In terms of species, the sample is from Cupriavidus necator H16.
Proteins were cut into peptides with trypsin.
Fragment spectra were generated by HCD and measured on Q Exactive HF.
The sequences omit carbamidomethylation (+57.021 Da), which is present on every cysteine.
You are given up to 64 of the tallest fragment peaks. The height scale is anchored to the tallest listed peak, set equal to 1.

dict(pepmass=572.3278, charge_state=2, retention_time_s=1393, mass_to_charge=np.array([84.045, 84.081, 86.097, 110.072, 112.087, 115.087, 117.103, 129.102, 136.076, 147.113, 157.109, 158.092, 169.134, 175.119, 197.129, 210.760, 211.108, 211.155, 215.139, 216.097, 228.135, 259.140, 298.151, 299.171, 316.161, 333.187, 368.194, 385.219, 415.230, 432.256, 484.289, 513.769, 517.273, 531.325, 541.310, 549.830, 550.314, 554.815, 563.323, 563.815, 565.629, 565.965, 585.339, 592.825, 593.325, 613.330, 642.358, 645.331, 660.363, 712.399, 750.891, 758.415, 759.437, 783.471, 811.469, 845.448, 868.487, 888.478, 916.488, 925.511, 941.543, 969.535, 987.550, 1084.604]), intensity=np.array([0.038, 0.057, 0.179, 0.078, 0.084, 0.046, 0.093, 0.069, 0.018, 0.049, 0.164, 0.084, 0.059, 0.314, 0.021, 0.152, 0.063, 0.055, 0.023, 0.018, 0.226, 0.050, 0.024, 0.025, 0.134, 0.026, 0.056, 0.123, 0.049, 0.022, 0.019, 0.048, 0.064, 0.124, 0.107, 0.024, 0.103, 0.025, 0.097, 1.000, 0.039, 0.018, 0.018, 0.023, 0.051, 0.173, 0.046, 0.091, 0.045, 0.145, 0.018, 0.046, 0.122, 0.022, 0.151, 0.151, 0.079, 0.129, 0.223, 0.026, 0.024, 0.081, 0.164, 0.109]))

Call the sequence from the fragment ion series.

Precursor record: m/z 572.3278 | charge 2+ | neutral mass 1142.641 Da.

y series (read from the C-terminus; start 19.018, water plus a proton):
y1 175.119: +156.101 = R
y3 333.187: +158.068 = a gap that could be A + S, or G + T
y4 432.256: +99.069 = V
y5 531.325: +99.069 = V
y6 660.363: +129.038 = E
y7 759.437: +99.074 = V
y8 888.478: +129.041 = E
y9 987.550: +99.072 = V
From the end of the y ladder to the whole peptide (MH+): 156.10 = R

From the N-terminus, the b series, with one proton (1.007) as its origin:
b ion 385.219: +384.212 = unidentified residues
b ion 484.289: +99.070 = V
b ion 613.330: +129.041 = E
b ion 712.399: +99.069 = V
b ion 811.469: +99.070 = V
b ion 868.487: +57.018 = G
b ion 969.535: +101.048 = T
Between the last b ion and the whole peptide (MH+ - H2O): 156.10 = R

Matched to RVEVEVVGTR, 1142.641 Da calc.

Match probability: 99%
Interpreted peaks: {"175.12": "y1", "333.19": "y3", "432.26": "y4", "531.33": "y5", "660.36": "y6", "759.44": "y7", "888.48": "y8", "987.55": "y9", "385.22": "b3", "484.29": "b4", "613.33": "b5", "712.40": "b6", "811.47": "b7", "868.49": "b8", "969.54": "b9", "157.11": "y1-H2O", "158.09": "y1-NH3", "259.14": "y2-NH3", "316.16": "y3-NH3", "415.23": "y4-NH3", "642.36": "y6-H2O", "368.19": "b3-NH3", "585.34": "a5", "783.47": "a7", "941.54": "a9", "563.32": "precursor-H2O++", "563.82": "precursor-NH3++", "84.05": "immonium E-H2O", "112.09": "immonium R-NH3"}
Likely co-fragmented peptide: VQASIQGDAVR, 2+, precursor 572.31. Ions: b2 228.14, b3 299.17, y5 517.27, y6 645.33, y7 758.42, y8 845.45, y9 916.49